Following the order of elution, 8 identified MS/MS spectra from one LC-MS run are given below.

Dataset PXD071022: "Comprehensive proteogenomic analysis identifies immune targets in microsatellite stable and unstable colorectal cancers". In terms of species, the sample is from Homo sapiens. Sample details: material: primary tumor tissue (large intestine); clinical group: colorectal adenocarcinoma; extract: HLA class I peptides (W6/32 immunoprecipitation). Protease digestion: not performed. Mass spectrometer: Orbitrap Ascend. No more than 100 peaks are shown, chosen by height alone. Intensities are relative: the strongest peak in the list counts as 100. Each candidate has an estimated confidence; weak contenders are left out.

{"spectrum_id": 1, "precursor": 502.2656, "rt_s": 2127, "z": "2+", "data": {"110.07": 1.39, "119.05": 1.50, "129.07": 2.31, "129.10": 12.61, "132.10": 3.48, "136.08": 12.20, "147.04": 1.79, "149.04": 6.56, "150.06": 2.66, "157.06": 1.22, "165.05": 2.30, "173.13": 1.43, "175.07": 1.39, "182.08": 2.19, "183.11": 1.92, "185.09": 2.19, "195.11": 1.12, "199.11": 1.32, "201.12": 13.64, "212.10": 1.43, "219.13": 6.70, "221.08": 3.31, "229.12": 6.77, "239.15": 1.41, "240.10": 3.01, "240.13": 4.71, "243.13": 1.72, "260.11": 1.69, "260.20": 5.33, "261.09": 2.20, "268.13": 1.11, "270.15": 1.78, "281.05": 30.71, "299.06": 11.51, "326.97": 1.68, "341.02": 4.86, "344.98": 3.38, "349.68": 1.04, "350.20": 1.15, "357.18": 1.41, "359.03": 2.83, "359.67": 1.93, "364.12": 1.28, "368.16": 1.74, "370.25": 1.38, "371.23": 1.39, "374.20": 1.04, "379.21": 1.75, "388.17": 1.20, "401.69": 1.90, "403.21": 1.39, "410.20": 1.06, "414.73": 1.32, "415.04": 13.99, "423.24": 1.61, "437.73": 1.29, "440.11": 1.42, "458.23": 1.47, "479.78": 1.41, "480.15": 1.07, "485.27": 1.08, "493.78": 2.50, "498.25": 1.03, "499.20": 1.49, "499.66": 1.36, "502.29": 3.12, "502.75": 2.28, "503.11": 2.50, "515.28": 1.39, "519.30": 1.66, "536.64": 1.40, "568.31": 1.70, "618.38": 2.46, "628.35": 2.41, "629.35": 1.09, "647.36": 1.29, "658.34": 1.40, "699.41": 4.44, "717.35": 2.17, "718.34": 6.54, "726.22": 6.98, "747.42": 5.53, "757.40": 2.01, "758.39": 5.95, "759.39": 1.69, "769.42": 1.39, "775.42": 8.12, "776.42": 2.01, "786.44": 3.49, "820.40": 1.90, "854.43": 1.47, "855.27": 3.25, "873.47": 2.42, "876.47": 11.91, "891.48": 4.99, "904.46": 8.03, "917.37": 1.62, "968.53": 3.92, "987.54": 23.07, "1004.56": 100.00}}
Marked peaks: 132.10: y1, 260.20: y2, 519.30: y4, 647.36: y5, 775.42: y6, 904.46: y7, 229.12: b2, 357.18: b3, 370.25: y3-H2O, 371.23: y3-NH3, 758.39: y6-NH3, 201.12: a2, 759.39: y6-NH3 iso1, 776.42: y6 iso1
Best hit: VEQQMQKL
Certainty: fairly high, 90%
Elemental formula: C42H74N12O14S | Explained intensity: 14% | Bonds covered: 6 of 7 | Neutral mass: 1002.517 Da

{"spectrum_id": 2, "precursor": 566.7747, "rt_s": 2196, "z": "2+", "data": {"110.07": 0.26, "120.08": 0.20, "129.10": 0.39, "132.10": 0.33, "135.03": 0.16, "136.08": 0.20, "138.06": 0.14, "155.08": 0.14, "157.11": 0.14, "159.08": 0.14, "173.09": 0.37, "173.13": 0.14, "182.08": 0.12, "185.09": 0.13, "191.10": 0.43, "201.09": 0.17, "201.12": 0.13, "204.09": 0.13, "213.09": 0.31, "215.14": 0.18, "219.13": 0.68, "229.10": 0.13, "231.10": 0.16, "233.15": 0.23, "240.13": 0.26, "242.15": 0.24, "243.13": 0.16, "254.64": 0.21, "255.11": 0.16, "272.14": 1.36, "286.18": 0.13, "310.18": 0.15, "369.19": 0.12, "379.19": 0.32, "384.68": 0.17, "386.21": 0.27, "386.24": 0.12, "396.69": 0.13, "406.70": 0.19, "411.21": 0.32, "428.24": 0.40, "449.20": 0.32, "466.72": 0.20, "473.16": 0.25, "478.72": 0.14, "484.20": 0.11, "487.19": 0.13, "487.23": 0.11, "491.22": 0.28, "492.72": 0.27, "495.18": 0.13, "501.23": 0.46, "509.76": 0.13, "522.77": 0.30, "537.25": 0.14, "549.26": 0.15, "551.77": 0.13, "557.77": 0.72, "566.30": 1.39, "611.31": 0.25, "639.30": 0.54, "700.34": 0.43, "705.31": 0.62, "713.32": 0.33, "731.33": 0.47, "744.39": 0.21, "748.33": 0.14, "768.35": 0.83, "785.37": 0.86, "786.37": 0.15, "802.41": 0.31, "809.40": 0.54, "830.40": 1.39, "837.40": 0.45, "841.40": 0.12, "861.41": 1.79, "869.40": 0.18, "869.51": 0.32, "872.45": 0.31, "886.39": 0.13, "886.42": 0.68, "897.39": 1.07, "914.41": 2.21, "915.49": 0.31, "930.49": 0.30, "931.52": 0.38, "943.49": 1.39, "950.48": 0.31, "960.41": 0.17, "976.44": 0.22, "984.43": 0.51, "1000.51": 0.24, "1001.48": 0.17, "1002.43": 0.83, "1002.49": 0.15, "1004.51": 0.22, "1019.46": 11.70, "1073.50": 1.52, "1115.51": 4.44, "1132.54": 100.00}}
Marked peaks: 132.10: y1, 219.13: y2, 705.31: y6, 861.41: y7, 976.44: y8, 272.14: b2, 428.24: b3, 785.37: b6, 914.41: b7, 501.23: b8 2+, 201.12: y2-H2O, 255.11: b2-NH3, 411.21: b3-NH3, 254.64: b4-NH3 2+, 639.30: b5-NH3, 768.35: b6-NH3, 384.68: b6-NH3 2+, 897.39: b7-NH3, 449.20: b7-NH3 2+, 984.43: b8-NH3, 492.72: b8-NH3 2+, 886.42: a7, 557.77: parent-H2O 2+, 1132.54: parent, 786.37: b6 iso1
Best hit: RDRPMEESL
Certainty: fairly high, 90%
Elemental formula: C45H77N15O17S | Explained intensity: 75% | Bonds covered: 6 of 8 | Neutral mass: 1131.535 Da

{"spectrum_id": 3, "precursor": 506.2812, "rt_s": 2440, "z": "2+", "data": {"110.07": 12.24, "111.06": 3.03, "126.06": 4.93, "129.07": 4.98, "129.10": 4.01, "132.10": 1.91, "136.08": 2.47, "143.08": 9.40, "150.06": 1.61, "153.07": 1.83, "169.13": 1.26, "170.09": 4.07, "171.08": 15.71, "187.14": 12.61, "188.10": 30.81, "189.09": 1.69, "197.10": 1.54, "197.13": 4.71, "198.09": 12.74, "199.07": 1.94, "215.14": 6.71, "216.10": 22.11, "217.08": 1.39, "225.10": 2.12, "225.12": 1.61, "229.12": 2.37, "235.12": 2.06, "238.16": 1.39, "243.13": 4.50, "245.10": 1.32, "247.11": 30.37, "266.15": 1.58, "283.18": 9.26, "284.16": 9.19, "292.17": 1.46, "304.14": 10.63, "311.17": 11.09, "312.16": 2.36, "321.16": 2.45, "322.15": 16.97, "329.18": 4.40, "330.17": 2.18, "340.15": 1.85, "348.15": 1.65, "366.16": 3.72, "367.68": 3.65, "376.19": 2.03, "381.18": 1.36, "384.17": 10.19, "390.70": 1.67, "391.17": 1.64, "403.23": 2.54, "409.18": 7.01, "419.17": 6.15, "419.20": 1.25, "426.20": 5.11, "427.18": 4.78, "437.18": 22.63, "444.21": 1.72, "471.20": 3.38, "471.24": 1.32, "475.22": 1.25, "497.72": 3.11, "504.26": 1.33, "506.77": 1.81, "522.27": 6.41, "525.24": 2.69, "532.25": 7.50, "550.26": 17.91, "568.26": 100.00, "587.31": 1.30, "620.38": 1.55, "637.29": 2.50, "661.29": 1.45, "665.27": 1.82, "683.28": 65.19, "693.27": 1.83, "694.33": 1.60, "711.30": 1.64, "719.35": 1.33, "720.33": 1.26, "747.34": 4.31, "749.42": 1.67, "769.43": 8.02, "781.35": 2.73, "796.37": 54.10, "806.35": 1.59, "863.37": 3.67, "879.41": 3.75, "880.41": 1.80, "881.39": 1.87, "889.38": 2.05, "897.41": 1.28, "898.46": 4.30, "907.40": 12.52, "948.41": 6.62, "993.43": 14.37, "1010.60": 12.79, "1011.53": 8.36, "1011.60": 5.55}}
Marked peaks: 150.06: y1, 769.43: y6, 898.46: y7, 243.13: b2, 330.17: b3, 225.12: b2-H2O, 312.16: b3-H2O, 215.14: a2, 136.08: immonium Y
Best hit: IESKIYKM
Certainty: fairly high, 90%
Elemental formula: C46H78N10O13S | Explained intensity: 5% | Bonds covered: 4 of 7 | Neutral mass: 1010.548 Da
Probably co-isolated: NTIDPSHPM (2+), giving 216.10: b2, 247.11: y2, 329.18: b3, 384.17: y3, 444.21: b4, 471.20: y4, 568.26: y5, 683.28: y6, 796.37: y7, 897.41: y8

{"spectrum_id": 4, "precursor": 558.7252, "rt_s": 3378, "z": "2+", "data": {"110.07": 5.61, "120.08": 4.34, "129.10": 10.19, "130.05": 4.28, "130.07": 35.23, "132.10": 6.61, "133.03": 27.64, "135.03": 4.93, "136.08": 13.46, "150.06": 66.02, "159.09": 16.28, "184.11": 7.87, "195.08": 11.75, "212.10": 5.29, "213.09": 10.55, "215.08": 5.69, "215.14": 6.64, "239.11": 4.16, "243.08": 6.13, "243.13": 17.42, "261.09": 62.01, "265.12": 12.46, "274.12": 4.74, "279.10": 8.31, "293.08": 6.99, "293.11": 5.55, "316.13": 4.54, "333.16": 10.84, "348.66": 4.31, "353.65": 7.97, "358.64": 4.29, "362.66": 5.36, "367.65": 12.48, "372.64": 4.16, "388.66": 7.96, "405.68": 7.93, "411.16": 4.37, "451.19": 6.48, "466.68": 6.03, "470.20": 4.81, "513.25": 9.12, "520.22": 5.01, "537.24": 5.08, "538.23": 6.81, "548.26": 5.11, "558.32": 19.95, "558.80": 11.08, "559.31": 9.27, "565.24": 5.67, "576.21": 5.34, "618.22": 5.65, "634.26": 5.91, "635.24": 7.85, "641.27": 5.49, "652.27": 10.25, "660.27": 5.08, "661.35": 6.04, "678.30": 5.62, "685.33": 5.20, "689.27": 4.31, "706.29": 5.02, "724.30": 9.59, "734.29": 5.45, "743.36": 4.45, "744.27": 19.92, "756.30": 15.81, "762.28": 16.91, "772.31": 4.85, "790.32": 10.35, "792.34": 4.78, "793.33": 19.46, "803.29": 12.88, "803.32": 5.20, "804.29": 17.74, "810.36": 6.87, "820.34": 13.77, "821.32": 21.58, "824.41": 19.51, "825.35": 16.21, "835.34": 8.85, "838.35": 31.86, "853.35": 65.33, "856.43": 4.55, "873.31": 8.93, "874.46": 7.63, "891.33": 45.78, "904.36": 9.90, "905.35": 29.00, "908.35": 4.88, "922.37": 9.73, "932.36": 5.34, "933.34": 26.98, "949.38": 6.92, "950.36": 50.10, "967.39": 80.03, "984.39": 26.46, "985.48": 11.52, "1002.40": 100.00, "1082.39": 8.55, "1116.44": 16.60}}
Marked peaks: 150.06: y1, 279.10: y2, 689.27: y5, 790.32: y6, 905.35: y7, 1002.40: y8, 212.10: b2, 565.24: b5, 652.27: b6, 838.35: b7, 967.39: b8, 261.09: y2-H2O, 772.31: y6-H2O, 984.39: y8-H2O, 195.08: b2-NH3, 274.12: b5-H2O 2+, 634.26: b6-H2O, 635.24: b6-NH3, 820.34: b7-H2O, 821.32: b7-NH3, 411.16: b7-NH3 2+, 949.38: b8-H2O, 950.36: b8-NH3, 184.11: a2, 537.24: a5, 810.36: a7, 1116.44: parent, 213.09: PD internal, 239.11: TH internal, 316.13: WE internal, 451.19: PDTH internal, 538.23: PDTHS internal, 110.07: immonium H, 159.09: immonium W
Best hit: NPDTHSWEM
Certainty: high, 99%
Elemental formula: C47H65N13O17S | Explained intensity: 47% | Bonds covered: 8 of 8 | Neutral mass: 1115.436 Da

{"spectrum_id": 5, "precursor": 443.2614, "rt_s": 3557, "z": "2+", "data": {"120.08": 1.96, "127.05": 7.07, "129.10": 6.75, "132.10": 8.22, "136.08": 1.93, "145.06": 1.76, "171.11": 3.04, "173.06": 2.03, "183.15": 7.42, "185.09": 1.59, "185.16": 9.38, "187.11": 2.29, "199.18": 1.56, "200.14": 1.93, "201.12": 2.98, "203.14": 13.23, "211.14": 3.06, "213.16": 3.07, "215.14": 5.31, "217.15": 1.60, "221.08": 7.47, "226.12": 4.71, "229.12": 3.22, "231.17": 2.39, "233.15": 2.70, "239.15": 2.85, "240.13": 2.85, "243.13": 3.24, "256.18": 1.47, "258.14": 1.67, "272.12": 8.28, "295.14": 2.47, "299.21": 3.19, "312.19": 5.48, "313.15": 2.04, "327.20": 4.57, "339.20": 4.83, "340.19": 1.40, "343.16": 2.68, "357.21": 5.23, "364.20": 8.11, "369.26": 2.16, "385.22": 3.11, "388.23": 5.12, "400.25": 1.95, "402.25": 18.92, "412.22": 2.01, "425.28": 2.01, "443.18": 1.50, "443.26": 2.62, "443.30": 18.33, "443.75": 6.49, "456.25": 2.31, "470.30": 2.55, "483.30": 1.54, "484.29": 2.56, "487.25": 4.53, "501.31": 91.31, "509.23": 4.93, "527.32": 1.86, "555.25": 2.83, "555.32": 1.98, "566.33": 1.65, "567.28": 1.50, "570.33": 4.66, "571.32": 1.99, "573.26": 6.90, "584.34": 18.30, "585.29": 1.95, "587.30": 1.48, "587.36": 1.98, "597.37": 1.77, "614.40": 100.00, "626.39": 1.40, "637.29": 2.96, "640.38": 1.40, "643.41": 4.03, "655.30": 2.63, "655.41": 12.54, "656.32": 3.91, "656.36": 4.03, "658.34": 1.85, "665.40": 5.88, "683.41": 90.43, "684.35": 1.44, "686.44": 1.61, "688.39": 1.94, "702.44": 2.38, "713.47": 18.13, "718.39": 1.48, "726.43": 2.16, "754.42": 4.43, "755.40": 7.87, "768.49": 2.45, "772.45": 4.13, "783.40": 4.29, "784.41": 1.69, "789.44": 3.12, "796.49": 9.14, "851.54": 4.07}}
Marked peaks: 132.10: y1, 402.25: y3, 501.31: y4, 614.40: y5, 713.47: y6, 173.06: b2, 272.12: b3, 640.38: b6, 754.42: b7, 229.12: y2-NH3, 385.22: y3-NH3, 483.30: y4-H2O, 484.29: y4-NH3, 597.37: y5-NH3, 145.06: a2, 726.43: a7, 443.26: parent 2+, 185.16: VL-CO internal, 213.16: VL internal, 256.18: VR internal, 369.26: LVR internal
Best hit: GDVLVRNL
Certainty: high, 99%
Elemental formula: C38H68N12O12 | Explained intensity: 42% | Bonds covered: 6 of 7 | Neutral mass: 884.508 Da

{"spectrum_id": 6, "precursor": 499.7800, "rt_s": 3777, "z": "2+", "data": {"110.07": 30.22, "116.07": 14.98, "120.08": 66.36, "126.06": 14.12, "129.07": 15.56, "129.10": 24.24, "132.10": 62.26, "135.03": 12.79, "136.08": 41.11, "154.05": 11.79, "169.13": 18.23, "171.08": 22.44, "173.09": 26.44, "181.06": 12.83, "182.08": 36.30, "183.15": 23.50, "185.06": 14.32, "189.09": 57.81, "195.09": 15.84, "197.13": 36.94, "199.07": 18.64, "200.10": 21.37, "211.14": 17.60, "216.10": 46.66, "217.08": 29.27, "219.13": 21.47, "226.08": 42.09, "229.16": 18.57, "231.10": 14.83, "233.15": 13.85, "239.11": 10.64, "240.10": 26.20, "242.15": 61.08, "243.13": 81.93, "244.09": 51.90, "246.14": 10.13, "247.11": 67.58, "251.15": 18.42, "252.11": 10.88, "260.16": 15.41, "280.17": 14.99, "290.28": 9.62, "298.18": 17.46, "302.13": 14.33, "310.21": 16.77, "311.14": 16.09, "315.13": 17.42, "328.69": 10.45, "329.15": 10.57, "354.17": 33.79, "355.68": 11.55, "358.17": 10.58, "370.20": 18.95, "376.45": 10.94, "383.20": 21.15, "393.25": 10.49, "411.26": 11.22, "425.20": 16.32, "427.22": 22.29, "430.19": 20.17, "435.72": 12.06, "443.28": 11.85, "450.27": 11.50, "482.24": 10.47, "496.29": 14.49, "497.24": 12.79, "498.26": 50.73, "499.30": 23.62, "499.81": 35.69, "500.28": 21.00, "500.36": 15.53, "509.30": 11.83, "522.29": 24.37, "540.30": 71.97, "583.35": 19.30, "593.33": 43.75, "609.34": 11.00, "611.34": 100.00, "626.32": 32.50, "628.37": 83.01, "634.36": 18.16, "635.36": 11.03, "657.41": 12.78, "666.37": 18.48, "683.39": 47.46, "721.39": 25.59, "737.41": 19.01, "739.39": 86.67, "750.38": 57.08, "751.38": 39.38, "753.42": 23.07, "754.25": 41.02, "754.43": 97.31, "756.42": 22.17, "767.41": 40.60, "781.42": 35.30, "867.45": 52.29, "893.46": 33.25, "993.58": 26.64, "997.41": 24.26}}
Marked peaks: 132.10: y1, 260.16: y2, 211.14: b2, 310.21: b3, 411.26: b4, 540.30: b5, 611.34: b6, 739.39: b7, 867.45: b8, 242.15: y2-H2O, 243.13: y2-NH3, 393.25: b4-H2O, 522.29: b5-H2O, 593.33: b6-H2O, 721.39: b7-H2O, 183.15: a2, 583.35: a6, 280.17: PVT-H2O internal, 298.18: PVT internal, 302.13: TEA internal, 427.22: PVTE internal, 430.19: TEAQ internal, 498.26: PVTEA internal, 626.32: PVTEAQ internal
Best hit: LPVTEAQQL
Certainty: high, 98%
Elemental formula: C44H75N11O15 | Explained intensity: 32% | Bonds covered: 7 of 8 | Neutral mass: 997.545 Da
Probably co-isolated: NEASVLHNL (2+), giving 244.09: b2, 246.14: y2, 315.13: b3, 383.20: y3, 496.29: y4, 753.42: y7

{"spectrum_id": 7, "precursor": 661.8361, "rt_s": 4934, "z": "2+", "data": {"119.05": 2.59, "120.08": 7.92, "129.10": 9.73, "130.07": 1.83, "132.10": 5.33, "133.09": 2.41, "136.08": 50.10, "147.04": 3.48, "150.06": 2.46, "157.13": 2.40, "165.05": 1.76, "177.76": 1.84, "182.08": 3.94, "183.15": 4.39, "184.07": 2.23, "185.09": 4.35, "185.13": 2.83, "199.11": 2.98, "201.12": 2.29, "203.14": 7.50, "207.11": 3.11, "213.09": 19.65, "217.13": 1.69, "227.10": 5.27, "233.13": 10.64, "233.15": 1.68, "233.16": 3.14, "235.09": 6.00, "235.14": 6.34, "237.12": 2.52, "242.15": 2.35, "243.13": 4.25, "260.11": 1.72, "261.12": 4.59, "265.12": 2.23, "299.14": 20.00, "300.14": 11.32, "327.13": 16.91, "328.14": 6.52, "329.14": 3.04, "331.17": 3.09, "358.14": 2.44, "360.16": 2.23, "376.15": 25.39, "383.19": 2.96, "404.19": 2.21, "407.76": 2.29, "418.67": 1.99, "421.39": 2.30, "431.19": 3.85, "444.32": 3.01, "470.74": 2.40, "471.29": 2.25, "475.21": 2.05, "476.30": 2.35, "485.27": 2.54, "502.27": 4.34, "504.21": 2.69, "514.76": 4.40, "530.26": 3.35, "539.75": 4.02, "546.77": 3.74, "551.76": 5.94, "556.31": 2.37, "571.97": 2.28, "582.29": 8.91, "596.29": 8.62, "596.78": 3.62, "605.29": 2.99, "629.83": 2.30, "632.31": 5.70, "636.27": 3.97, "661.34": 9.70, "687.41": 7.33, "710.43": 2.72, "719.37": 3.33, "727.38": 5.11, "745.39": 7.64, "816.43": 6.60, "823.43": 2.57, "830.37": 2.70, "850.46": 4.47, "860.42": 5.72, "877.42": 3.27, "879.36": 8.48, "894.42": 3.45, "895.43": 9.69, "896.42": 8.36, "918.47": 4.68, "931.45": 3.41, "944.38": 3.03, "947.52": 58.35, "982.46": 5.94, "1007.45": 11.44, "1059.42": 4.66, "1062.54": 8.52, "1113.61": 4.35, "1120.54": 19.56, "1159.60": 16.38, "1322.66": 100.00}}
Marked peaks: 132.10: y1, 203.14: y2, 444.32: y4, 687.41: y7, 850.46: y8, 947.52: y9, 1159.60: y11, 261.12: b2, 376.15: b3, 636.27: b5, 879.36: b8, 1007.45: b9, 1120.54: b10, 596.29: b11 2+, 185.13: y2-H2O, 358.14: b3-H2O, 551.76: b10-H2O 2+, 233.13: a2, 1322.66: parent, 504.21: PYGGE internal, 632.31: PYGGEK internal, 136.08: immonium Y
Best hit: YPDPYGGEKLAL
Certainty: high, 99%
Elemental formula: C62H91N13O19 | Explained intensity: 51% | Bonds covered: 9 of 11 | Neutral mass: 1321.658 Da

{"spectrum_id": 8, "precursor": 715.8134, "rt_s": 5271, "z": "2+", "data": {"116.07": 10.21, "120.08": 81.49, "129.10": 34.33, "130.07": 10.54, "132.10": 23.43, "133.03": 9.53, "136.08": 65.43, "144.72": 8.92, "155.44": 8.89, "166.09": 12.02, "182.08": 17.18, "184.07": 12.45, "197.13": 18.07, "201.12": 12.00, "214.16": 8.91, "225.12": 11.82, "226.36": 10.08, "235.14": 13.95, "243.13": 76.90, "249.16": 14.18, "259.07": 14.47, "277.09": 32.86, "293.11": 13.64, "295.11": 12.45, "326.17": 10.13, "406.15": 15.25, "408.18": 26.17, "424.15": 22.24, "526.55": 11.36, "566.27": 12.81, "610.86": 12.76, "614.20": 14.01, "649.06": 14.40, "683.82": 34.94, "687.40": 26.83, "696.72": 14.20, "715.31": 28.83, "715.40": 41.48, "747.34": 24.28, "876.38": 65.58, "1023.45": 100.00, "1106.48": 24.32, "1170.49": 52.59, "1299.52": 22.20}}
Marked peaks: 132.10: y1, 408.18: y3, 747.34: b5, 876.38: b6, 1023.45: b7, 1170.49: b8, 1299.52: b9, 243.13: y2-H2O, 566.27: b4-H2O, 683.82: parent-CH4SO 2+, 259.07: M[Oxidation]E-H2O internal, 277.09: M[Oxidation]E internal, 293.11: YE internal, 295.11: FM[Oxidation] internal, 406.15: EFM[Oxidation]-H2O internal, 424.15: EFM[Oxidation] internal, 120.08: immonium F, 136.08: immonium Y
Best hit: KYYEYEFM[Oxidation]EL
Certainty: high, 99%
Elemental formula: C68H91N11O21S | Explained intensity: 63% | Bonds covered: 5 of 9 | Neutral mass: 1429.612 Da